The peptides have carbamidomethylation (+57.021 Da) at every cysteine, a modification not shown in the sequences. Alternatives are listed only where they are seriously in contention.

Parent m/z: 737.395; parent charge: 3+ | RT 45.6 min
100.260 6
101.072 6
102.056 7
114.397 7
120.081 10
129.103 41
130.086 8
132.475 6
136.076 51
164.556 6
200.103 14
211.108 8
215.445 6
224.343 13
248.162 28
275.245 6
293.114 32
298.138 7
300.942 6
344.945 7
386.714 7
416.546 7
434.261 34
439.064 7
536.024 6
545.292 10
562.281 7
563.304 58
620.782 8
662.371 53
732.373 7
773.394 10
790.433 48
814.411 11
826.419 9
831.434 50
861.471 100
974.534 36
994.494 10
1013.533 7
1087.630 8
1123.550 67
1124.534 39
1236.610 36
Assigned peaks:
248.16  y2
434.26  y4
563.30  y5
662.37  y6
790.43  y7
861.47  y8
974.53  y9
1087.63  y10
732.37  b6
831.43  b7
994.49  b8
1123.55  b9
562.28  b9^2+
1236.61  b10
129.10  y1-H2O
130.09  y1-NH3
545.29  y5-H2O
773.39  y7-NH3
386.71  y7-H2O^2+
814.41  b7-NH3
200.10  int(AQ)
293.11  int(YE)
101.07  immonium Q
102.06  immonium E
120.08  immonium F
136.08  immonium Y
Rank 1: AKFQQEVYELLAQVESVTK (confidence 0.99)
Modified residues: none
Matched intensity: 82%
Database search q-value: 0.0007
From protein: Paramyosin (A0A2P0XJ16)
Residues: 149-167
Species: Periplaneta americana
Measured neutral mass: 2209.163 Da
Order not fixed by the main ion series: A1-E6, S16-V17, T18-K19

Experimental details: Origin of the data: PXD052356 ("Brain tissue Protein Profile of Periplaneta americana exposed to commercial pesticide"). Origin (species): Periplaneta americana. The enzyme used for digestion was trypsin. Acquisition: HCD on Q Exactive.